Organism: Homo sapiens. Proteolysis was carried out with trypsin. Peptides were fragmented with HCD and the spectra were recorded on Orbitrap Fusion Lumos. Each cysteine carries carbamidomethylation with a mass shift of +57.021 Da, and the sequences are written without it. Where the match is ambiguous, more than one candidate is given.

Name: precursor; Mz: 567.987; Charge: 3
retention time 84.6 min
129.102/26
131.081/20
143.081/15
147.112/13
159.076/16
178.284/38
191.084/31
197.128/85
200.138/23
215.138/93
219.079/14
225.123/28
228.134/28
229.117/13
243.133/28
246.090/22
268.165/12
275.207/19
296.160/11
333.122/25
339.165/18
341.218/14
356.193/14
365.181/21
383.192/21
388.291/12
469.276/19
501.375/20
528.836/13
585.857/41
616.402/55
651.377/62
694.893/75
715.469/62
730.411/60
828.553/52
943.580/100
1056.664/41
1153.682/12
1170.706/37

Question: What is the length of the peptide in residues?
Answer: 15 residues.

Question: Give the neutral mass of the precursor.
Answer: 1700.939 Da, found by subtracting 1.00728 from the m/z and multiplying the difference by 3.

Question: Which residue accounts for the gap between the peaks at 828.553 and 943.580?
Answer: Observed difference: 115.027. Matching residue: aspartate (D). Residue mass: 115.027.

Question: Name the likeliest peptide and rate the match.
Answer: ELASMNLDIVDLLKK (firm)

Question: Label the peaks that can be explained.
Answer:
129.102  y1-18
131.081  internal AS-28
147.112  y1
159.076  internal AS
191.084  internal SM-28
200.138  internal NL-28
215.138  a2
219.079  internal SM
225.123  b2-18
228.134  internal NL
229.117  internal LD
243.133  b2
246.090  internal MN
275.207  y2
296.160  b3-18
333.122  internal SMN
383.192  b4-18
388.291  y3
501.375  y4
528.836  y9^2
585.857  y10^2
616.402  y5
651.377  y11^2
694.893  y12^2
715.469  y6
730.411  y13^2
828.553  y7
943.580  y8
1056.664  y9
1153.682  y10-17
1170.706  y10

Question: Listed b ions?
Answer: b2.

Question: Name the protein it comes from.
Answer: Rho-related BTB domain-containing protein 3 (RHOBTB3, O94955), residues 525 to 539.

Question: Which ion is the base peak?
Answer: At m/z 943.580: y8, corresponding to the last 8 residues (DIVDLLKK), charge 1+.

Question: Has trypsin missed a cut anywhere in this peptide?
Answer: Yes; the enzyme missed 1, after K14.